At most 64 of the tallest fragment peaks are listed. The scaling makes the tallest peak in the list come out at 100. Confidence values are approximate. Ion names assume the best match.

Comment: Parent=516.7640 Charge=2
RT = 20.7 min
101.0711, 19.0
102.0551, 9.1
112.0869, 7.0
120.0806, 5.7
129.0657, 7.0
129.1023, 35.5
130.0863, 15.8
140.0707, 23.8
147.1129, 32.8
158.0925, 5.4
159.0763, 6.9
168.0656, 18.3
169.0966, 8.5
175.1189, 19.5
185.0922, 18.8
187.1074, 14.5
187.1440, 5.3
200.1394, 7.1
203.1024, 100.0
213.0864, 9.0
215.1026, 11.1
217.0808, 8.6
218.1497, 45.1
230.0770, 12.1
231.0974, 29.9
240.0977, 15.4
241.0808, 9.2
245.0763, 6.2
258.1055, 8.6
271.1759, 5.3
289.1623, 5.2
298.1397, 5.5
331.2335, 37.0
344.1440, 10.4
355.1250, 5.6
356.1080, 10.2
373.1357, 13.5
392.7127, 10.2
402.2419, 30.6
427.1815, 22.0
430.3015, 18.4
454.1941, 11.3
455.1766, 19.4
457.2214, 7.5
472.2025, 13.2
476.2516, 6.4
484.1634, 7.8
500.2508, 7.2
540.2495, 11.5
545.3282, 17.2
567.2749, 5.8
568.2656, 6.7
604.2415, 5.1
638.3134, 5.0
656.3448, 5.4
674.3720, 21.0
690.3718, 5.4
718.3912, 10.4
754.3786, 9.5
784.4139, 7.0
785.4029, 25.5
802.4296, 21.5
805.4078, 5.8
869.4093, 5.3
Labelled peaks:
- 147.1129: y1+ +K
- 218.1497: y2+ +A
- 331.2335: y3+ +L
- 430.3015: y4+ +V
- 545.3282: y5+ +D
- 674.3720: y6+ +E
- 802.4296: y7+ +Q
- 231.0974: b2+ +TE
- 129.1023: y1-H2O+
- 130.0863: y1-NH3+
- 200.1394: y2-H2O+
- 784.4139: y7-H2O+
- 785.4029: y7-NH3+
- 392.7127: y7-H2O++
- 213.0864: b2-H2O+
- 203.1024: a2+
- 187.1074: internal DV-CO
- 215.1026: internal DV
- 217.0808: internal ED-CO
- 245.0763: internal ED
- 344.1440: internal EDV
- 355.1250: internal QED-H2O
- 373.1357: internal QED
- 472.2025: internal QEDV
- 101.0711: immonium Q
- 102.0551: immonium E
Plausible peptides:
1) TEQEDVLAK [0.99]
Mods: none
Elemental formula: C43H73N11O18
Calculated monoisotopic mass: 1031.5135 Da
Explained intensity: 59%
Cleavages seen: 7 of 8
Measured neutral mass: 1031.513 Da

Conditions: Sample conditions: run type: standard. Fragmentation by HCD. The sample consists of synthetic peptides.